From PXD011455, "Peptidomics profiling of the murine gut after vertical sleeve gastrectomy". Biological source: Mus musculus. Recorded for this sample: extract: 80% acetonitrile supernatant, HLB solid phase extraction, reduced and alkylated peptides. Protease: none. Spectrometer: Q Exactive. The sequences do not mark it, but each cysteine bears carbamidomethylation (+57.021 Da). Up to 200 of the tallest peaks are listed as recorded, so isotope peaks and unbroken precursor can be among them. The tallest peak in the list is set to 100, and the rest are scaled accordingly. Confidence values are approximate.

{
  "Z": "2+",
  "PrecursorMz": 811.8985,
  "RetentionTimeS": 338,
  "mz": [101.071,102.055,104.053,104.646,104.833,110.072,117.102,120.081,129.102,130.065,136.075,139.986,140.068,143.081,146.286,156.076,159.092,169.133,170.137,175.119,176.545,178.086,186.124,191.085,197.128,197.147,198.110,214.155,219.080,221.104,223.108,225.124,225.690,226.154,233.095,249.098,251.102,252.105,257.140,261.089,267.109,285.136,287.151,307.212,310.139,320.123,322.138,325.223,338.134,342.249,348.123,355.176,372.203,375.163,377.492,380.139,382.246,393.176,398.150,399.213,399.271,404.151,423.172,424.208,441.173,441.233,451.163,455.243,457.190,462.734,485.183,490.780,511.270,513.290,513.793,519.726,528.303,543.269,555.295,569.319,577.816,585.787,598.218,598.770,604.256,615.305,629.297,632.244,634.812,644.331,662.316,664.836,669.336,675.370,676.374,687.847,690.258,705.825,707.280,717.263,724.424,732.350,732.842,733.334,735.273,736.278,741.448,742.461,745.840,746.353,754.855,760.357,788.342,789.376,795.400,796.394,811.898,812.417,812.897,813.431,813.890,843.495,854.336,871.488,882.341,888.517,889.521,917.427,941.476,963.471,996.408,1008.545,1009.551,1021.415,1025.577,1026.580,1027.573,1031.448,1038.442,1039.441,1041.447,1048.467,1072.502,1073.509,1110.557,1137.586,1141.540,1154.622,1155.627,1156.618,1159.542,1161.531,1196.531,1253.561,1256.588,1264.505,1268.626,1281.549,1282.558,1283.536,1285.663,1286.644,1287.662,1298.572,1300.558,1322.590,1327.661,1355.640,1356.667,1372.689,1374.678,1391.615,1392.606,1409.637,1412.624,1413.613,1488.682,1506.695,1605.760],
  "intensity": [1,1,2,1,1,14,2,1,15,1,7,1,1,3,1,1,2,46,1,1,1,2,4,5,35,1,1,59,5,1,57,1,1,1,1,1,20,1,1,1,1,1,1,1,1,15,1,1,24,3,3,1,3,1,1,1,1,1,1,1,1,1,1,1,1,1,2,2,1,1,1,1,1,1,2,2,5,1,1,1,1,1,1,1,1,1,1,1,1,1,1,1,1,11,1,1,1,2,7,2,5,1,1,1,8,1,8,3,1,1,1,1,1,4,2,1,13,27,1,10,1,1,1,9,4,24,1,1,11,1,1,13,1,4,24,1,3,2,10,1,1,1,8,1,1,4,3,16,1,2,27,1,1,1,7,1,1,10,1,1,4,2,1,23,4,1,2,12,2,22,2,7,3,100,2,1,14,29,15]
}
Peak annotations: 1409.637 -> b11 | 214.155 -> y2 | 223.108 -> a2 | 1506.695 -> b12 | 888.517 -> y7 | 338.134 -> b3 | 1025.577 -> y8 | 1372.689 -> y11 | 251.102 -> b2 | 1154.622 -> y9 | 320.123 -> b3-H2O | 110.072 -> imm. H | 1488.682 -> b12-H2O | 1008.545 -> y8-NH3 | 811.898 -> precursor^2 | 1281.549 -> b10 | 1038.442 -> b8 | 871.488 -> y7-NH3 | 735.273 -> b6 | 741.448 -> y6 | 136.075 -> imm. Y | 1391.615 -> b11-H2O | 707.280 -> a6 | 191.085 -> int(SM-CO) | 528.303 -> int(RWGK) | 219.080 -> int(SM) | 724.424 -> y6-NH3 | 1285.663 -> y10 | 882.341 -> b7 | 186.124 -> int(GK) | 1137.586 -> y9-NH3 | 1021.415 -> b8-NH3 | 342.249 -> y3 | 348.123 -> int(SME) | 372.203 -> int(WGK) | 451.163 -> b4-H2O | 117.102 -> y1 | 104.053 -> imm. M | 159.092 -> imm. W | 717.263 -> b6-H2O | 519.726 -> b8^2 | 598.218 -> b5 | 267.109 -> int(EH) | 261.089 -> int(ME) | 249.098 -> int(EH-H2O) | 513.290 -> y8^2 | 1026.580 -> y8 M+1 | 485.183 -> int(SMEH) | 1155.627 -> y9 M+1 | 1282.558 -> b10 M+1 | 1268.626 -> y10-NH3 | 441.233 -> int(HFR) | 310.139 -> a3 | 120.081 -> imm. F | 398.150 -> int(MEH) | 1009.551 -> y8-NH3 M+1 | 577.816 -> y9^2 | 325.223 -> y3-NH3 | 285.136 -> int(HF) | 399.271 -> y4 | 102.055 -> imm. E | 233.095 -> b2-H2O | 604.256 -> b9-NH3^2 | 382.246 -> y4-NH3 | 226.154 -> int(KP) | 380.139 -> int(MEH-H2O) | 736.278 -> b6 M+1 | 257.140 -> int(HF-CO) | 889.521 -> y7 M+1 | 252.105 -> b2 M+1 | 1039.441 -> b8 M+1
Sequences that fit:
  SYSMEHFRWGKPV-(amid) (confident)
Modified residues: amidation on the C-terminus | Elemental formula: C75H107N21O18S | Calculated mass: 1621.7824 Da | Precursor mass error: +0.0 ppm | Stretches of unproven order: S1-Y2